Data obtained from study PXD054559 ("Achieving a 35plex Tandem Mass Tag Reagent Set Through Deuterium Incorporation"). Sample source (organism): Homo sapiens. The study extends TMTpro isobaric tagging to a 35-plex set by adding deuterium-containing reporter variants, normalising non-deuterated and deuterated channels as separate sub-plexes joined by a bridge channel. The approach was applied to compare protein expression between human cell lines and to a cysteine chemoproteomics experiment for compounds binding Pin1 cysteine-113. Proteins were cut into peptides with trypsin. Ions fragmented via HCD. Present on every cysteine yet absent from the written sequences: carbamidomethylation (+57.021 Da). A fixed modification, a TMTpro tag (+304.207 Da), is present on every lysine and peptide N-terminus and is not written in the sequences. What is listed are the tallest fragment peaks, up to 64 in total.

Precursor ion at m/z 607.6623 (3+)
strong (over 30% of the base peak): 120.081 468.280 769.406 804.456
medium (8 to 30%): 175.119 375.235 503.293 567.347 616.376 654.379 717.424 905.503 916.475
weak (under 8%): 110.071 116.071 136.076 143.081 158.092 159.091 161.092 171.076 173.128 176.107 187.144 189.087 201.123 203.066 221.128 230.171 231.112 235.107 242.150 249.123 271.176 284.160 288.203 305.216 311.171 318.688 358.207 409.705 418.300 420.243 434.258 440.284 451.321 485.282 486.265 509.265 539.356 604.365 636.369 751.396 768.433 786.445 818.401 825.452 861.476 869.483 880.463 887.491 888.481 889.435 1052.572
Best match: YVSDFTSTLQSIR
Conf.: secure, 99%
Calculated mass: 1819.9641 Da
Precursor mass error: +0.5 ppm
Protein match: Conserved oligomeric Golgi complex subunit 7 (COG7, P83436)
Residues: 432-444
Observed mass: 1819.965 Da
Order taken from the database: none
Annotated peaks: y1 175.119; y2 288.203; y3 375.235; y4 503.293; y5 616.376; y6 717.424; y7 804.456; y8 905.503; y9 1052.572; b1 468.280; b2 567.347; b3 654.379; b4 769.406; b5 916.475; y1-NH3 158.092; y2-NH3 271.176; y3-NH3 358.207; y4-H2O 485.282; y4-NH3 486.265; y7-H2O 786.445; y8-H2O 887.491; y8-NH3 888.481; b3-H2O 636.369; b4-H2O 751.396; a1 440.284; a2 539.356; internal-TS-CO 161.092; internal-TS-H2O 171.076; internal-SI-CO 173.128; internal-TS 189.087; internal-SI 201.123; internal-SD 203.066; internal-FT-CO 221.128; internal-FT-H2O 231.112; internal-LQ 242.150; internal-FT 249.123; F immonium 120.081; Y immonium 136.076; intact tag 305.216